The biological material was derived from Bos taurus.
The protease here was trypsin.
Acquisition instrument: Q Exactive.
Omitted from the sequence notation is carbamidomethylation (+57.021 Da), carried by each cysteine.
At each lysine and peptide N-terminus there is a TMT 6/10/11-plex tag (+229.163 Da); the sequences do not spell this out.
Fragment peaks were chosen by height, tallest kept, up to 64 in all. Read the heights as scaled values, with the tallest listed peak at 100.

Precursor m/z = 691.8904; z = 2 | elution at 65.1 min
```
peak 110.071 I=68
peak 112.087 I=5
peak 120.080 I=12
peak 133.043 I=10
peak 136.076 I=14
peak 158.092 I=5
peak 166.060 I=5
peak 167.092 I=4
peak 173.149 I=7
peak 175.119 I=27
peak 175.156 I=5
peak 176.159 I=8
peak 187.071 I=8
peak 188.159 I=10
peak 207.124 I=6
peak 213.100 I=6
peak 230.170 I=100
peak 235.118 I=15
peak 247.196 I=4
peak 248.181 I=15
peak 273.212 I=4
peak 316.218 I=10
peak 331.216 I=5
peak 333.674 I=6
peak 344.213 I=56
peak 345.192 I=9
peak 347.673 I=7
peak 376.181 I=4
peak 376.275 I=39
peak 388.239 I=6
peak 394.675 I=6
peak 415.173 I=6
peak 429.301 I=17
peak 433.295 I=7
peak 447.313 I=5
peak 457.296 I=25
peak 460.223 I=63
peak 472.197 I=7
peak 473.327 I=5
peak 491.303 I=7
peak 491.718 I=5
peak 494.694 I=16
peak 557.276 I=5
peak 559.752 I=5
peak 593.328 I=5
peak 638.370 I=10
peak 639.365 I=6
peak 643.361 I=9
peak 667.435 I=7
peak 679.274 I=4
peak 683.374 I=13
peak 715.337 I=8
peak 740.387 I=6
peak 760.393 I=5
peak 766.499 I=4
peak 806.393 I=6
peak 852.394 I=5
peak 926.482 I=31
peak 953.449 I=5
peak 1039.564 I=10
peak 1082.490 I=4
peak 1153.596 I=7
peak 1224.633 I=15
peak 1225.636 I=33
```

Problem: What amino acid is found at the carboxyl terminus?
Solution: Arginine, written R.

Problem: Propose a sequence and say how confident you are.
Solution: NLPIVQGPCR - 99%

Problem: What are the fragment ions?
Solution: imm R-NH3 (112.087), imm C(cam) (133.043), y1-NH3+ (158.092), y1+ (175.119), whole tag (230.170), a1+ (316.218), b1+ (344.213), y3-NH3+ (415.173), a2+ (429.301), b2+ (457.296), y4-NH3+ (472.197), b4+ (667.435), prec-NH3++ (683.374), b5+ (766.499), y8+ (926.482), y9+ (1039.564)

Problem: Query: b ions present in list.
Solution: b1, b2, b4 and b5.

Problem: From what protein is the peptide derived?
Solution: Protein AMBP (AMBP, P00978), residues 288 to 297 (not unique: other genes encoding it, 1).

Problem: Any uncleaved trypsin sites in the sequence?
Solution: Zero missed sites.